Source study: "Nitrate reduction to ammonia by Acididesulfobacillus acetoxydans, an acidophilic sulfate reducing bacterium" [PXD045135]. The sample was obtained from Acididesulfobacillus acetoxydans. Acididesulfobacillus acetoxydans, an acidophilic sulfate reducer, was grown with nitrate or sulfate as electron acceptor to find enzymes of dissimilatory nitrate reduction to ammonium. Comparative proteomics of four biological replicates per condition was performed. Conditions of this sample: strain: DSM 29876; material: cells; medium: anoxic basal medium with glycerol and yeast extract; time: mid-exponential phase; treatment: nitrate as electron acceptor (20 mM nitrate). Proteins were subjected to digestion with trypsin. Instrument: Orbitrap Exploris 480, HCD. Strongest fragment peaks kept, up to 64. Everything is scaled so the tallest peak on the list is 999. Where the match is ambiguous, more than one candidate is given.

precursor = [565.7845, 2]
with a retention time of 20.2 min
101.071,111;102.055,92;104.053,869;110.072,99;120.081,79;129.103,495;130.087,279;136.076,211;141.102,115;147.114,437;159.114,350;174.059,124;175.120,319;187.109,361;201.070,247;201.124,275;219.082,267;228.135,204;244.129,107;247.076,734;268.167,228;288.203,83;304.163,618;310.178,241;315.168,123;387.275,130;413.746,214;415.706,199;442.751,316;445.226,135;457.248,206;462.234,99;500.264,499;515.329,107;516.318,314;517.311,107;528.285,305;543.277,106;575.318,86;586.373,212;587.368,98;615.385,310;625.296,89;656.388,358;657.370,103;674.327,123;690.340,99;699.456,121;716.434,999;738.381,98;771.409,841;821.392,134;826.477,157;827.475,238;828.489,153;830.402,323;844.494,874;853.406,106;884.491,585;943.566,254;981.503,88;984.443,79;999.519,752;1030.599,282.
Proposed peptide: MDIDKAFYK (high)
Molecular formula: C52H79N11O15S; Monoisotopic mass: 1129.5478 Da; Error: +5.9 ppm; Intensity explained: 45%; Bond coverage: 7 of 8; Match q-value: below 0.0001; From protein: Cyclopropane-fatty-acyl-phospholipid synthase (DEACI_1474, A0A8S0VX35); Measured neutral mass: 1129.554 Da
Peak annotations: imm. M = 104.053 | y6 = 771.409 | y8 = 999.519 | b2 = 247.076 | y7 = 884.491 | y8^2+ = 500.264 | y1-H2O = 129.103 | y1 = 147.114 | y7^2+ = 442.751 | y4 = 528.285 | y1-NH3 = 130.087 | a2 = 219.082 | y2 = 310.178 | imm. Y = 136.076 | y3 = 457.248 | b7 = 821.392 | b6 = 674.327 | int(DKA) = 315.168 | int(DK) = 244.129 | int(DKAF) = 462.234 | y8-H2O = 981.503 | imm. F = 120.081
Apparently also in the isolation window: VSVQTVEVIR (2+), giving y1 = 175.120 | b2 = 187.109 | y2 = 288.203 | y3 = 387.275 | y4 = 516.318 | y5 = 615.385 | y6 = 716.434 | y7 = 844.494 | y8 = 943.566 | y9 = 1030.599